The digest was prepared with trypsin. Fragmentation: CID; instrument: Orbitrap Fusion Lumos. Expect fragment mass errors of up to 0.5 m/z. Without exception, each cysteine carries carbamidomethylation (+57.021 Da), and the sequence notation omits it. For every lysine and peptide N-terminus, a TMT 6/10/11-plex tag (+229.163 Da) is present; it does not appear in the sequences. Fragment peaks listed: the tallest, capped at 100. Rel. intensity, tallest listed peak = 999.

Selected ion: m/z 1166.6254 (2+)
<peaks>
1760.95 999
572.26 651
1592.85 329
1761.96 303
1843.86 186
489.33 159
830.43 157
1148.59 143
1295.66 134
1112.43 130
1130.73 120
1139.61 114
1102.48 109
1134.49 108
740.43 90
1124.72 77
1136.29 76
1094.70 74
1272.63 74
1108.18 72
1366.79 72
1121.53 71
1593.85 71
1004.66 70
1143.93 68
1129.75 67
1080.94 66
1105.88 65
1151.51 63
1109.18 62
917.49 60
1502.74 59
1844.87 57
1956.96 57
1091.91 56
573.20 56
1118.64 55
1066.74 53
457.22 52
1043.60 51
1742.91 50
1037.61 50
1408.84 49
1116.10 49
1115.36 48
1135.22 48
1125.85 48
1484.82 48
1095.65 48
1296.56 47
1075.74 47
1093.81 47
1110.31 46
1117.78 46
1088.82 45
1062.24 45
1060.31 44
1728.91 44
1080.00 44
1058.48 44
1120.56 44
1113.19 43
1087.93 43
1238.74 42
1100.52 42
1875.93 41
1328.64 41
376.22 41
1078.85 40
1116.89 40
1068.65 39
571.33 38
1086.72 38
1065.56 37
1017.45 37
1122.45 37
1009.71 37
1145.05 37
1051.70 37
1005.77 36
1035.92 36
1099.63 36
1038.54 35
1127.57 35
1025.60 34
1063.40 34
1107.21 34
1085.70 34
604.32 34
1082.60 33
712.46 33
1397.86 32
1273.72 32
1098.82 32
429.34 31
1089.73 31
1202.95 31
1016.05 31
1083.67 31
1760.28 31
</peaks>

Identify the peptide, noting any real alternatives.
AGVDPAPSLGSFSSPEDIK [firm]

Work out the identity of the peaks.
y1 = 376.22 | a3 = 429.34 | b3 = 457.22 | y2 = 489.33 | b4 = 572.26 | b4 13C = 573.20 | y3 = 604.32 | a6 = 712.46 | b6 = 740.43 | y5 = 830.43 | y6 = 917.49 | y7 = 1004.66 | y7 13C = 1005.77 | b9 = 1037.61 | b9 13C = 1038.54 | b10 = 1094.70 | b10 13C = 1095.65 | y8-NH3 = 1134.49 | y8 = 1151.51 | y9 = 1238.74 | y10 = 1295.66 | y10 13C = 1296.56 | b12 = 1328.64 | y11 = 1408.84 | b14-H2O = 1484.82 | b14 = 1502.74 | y13 = 1592.85 | y13 13C = 1593.85 | b16 = 1728.91 | y15-H2O = 1742.91 | y15 = 1760.95 | y15 13C = 1761.96 | b17 = 1843.86 | b17 13C = 1844.87 | y16 = 1875.93 | b18 = 1956.96